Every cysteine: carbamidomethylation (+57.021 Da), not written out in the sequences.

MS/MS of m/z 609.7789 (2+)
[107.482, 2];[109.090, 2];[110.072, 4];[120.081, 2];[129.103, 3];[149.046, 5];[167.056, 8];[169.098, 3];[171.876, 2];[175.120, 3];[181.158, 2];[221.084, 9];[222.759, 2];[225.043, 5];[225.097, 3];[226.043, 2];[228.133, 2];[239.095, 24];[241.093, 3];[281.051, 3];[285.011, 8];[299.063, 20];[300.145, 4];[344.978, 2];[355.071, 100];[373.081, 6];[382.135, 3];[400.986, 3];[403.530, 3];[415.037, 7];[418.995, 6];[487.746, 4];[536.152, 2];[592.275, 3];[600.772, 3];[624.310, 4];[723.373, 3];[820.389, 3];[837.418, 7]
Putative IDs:
#1 [+42.0106]-SDHNVNSTFR, 0.90
Formula: C50H75N17O19
Error: +0.6 ppm
Cleavages seen: 5 of 9
Precursor neutral mass: 1217.543 Da
Marked peaks: 110.072 imm H, 120.081 imm F, 175.120 y1, 382.135 b3, 487.746 y8^2+, 600.772 precursor-H2O^2+, 624.310 y5, 723.373 y6, 820.389 y7-NH3, 837.418 y7

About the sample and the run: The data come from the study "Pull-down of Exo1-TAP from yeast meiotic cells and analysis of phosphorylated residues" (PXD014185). Organism: Saccharomyces cerevisiae. Study of how the Cdc5 kinase phosphorylates the nuclease Exo1 during meiotic recombination in budding yeast. TAP-tagged Exo1 was pulled down from synchronous ndt80-deleted meiotic cells after induction of CDC5, and the gel band was analysed to map phosphorylated residues. Digestion: trypsin. Instrument: Q Exactive HF-X (fragmentation by HCD).